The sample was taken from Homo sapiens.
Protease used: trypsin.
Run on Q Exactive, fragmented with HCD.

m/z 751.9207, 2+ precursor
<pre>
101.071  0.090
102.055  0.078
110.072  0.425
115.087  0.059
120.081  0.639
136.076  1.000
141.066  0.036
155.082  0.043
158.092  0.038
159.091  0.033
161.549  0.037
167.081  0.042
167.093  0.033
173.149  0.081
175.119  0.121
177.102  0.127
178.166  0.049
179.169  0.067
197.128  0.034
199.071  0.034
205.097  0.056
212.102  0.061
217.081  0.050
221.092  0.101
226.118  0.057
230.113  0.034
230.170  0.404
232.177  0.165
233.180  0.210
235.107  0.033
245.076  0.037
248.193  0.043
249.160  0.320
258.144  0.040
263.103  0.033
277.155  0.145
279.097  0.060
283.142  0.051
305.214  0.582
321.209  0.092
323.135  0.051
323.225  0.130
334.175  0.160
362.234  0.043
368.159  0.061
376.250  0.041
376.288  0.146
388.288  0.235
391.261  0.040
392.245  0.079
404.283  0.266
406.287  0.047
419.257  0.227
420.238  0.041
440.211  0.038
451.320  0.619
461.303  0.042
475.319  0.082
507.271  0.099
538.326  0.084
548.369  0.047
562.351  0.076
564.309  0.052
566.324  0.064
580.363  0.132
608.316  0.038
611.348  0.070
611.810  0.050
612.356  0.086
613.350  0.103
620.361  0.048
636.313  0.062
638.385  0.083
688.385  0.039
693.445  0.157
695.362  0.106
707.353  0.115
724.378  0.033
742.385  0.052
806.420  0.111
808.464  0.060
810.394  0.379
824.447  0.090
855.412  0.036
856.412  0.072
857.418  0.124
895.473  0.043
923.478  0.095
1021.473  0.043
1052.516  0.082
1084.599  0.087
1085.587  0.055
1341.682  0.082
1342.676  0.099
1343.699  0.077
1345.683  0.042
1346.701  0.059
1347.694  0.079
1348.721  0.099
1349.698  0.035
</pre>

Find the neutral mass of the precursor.
The expression (m/z − 1.00728) × 2 evaluates to 1501.827 Da.

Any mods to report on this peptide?
Yes. To report: a TMTpro tag on the N-terminus and a TMTpro tag on K7.

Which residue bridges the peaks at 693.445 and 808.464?
The residue mass of aspartate (D) is 115.027, which matches the gap of 115.019.

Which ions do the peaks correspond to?
451.320	y1
580.363	y2
693.445	y3
808.464	y4
419.257	b1
566.324	b2
695.362	b3
810.394	b4
923.478	b5
1052.516	b6
562.351	y2-H2O
391.261	a1
538.326	a2
102.055	imm. E
120.081	imm. F
305.214	whole tag

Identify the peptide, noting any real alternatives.
(+304.21)-NFEDLEK(+304.21)
Posterior probability: 99%

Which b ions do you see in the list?
b1, b2, b3, b4, b5 and b6.

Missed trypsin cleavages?
Zero missed sites.